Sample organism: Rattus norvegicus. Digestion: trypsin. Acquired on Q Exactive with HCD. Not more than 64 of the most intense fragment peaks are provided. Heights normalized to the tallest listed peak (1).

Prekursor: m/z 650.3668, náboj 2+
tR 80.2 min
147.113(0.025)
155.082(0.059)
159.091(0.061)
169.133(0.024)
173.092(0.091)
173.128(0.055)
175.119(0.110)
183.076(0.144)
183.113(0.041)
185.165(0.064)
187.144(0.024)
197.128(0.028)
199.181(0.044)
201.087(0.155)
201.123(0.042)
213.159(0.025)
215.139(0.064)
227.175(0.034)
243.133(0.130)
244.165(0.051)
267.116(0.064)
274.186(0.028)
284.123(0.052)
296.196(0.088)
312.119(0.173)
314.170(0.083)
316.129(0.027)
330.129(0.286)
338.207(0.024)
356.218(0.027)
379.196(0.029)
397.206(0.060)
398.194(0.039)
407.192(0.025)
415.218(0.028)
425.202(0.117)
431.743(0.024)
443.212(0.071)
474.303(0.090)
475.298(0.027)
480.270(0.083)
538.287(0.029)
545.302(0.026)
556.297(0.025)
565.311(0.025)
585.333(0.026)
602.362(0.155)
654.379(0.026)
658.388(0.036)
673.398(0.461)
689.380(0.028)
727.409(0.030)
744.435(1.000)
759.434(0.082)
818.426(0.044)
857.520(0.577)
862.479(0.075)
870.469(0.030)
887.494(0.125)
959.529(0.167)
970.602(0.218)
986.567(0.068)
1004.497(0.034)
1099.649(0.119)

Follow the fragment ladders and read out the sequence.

Charge 2+ and m/z 650.3668 put the neutral mass of the precursor at 1298.719 Da.

y series, read from the C-terminus, beginning at water plus a proton (19.018):
y1 175.119: +156.101 = R
y2 274.186: +99.067 = V
y4 474.303: +200.117 = maybe L/I + S, or T + V; order not shown
y5 602.362: +128.059 = Q
y6 673.398: +71.036 = A
y7 744.435: +71.037 = A
y8 857.520: +113.085 = L/I
y9 970.602: +113.082 = L/I
y10 1099.649: +129.047 = E
Mass difference, last y ion to MH+: 200.08 = maybe A + E, or C + P; order not shown

With a proton (1.007) as the starting point, the b ladder from the N-terminus reads:
b2 201.087: +200.080 = maybe A + E, or C + P; order not shown
b3 330.129: +129.042 = E
b4 443.212: +113.083 = L/I
b5 556.297: +113.085 = L/I

From these steps alone: {200.080}ELLAAQ{200.117}VR. L stands for leucine or isoleucine, which have the same mass.

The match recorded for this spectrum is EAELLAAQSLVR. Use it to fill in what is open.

- EA: calculated 200.080, observed 200.080
- SL: calculated 200.116, observed 200.117
Total: 1298.719 Da calculated, 1298.719 Da from the precursor.

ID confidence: confident, 99%
Ion assignments: 173.092 a2 | 173.128 internal-SL-CO | 175.119 y1 | 183.076 b2-H2O | 183.113 internal-SL-H2O | 185.165 internal-LV-CO | 199.181 internal-LL-CO | 201.087 b2 | 201.123 internal-SL | 213.159 internal-LV | 215.139 internal-EL-CO | 227.175 internal-LL | 243.133 internal-EL | 274.186 y2 | 312.119 b3-H2O | 314.170 internal-AEL | 330.129 b3 | 338.207 internal-ELL-H2O | 356.218 internal-ELL | 415.218 a4 | 425.202 b4-H2O | 443.212 b4 | 474.303 y4 | 538.287 b5-H2O | 556.297 b5 | 585.333 y5-NH3 | 602.362 y5 | 673.398 y6 | 727.409 y7-NH3 | 744.435 y7 | 857.520 y8 | 970.602 y9 | 1099.649 y10